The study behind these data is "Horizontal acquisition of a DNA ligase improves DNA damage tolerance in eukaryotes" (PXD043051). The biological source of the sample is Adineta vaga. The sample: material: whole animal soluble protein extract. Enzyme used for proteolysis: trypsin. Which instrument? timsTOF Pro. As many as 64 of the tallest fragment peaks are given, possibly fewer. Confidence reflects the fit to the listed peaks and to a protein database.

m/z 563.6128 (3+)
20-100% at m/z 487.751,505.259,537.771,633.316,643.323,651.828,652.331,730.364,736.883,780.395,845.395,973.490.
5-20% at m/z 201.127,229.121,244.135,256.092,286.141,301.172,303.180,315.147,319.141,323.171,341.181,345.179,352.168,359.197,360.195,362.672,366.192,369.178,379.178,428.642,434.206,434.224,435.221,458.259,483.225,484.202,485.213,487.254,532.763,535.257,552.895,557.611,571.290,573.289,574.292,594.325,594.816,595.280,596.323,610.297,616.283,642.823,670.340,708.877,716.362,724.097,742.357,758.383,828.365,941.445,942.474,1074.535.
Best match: ESGIDITKDPQAMQR, 50%; alternatively ESGLDITKDPQAMQR, 50%
Measured neutral mass: 1687.817 Da
Identified fragments for the leading candidate:
730.364: y6
652.331: y11++ isotope
651.828: y11++
736.883: y13++
845.395: y7
643.323: y11-NH3++
973.490: y8
537.771: y9++
505.259: y4
780.395: y14++
633.316: y5
941.445: b9-H2O
341.181: int(KDP)
616.283: y5-NH3
642.823: y11-H2O++
286.141: int(GID)
303.180: y2
487.254: y8++
484.202: b5-H2O
434.224: y3
828.365: y7-NH3
229.121: int(ID)
345.179: int(TKD)
369.178: b4-H2O
557.611: precursor-H2O+++
1074.535: y9
256.092: b3-H2O
458.259: int(DITK)
594.325: y10++